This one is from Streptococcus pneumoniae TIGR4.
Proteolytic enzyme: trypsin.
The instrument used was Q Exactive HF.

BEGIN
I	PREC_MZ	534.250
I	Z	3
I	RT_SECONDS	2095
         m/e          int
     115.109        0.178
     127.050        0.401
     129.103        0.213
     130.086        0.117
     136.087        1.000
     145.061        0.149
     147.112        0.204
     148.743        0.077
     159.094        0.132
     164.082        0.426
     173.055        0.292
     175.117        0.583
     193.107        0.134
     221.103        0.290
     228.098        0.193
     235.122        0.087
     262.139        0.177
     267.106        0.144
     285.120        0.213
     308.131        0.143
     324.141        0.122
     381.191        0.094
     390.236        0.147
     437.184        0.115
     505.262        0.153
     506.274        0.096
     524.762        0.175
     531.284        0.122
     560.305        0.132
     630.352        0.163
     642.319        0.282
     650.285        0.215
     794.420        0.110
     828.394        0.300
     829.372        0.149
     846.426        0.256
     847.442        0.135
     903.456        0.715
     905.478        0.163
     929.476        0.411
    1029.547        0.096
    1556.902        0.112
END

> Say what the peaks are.
129.103 → y1-H2O
130.086 → y1-NH3
145.061 → a2
147.112 → y1
173.055 → b2
262.139 → y2
390.236 → y3
505.262 → y4
642.319 → y5
828.394 → y6

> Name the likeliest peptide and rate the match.
GDGTGGQSIWHDKDK (confidence 0.99)

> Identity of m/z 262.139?
m/z 262.139 represents y2, namely the last 2 residues (DK), charge 1+.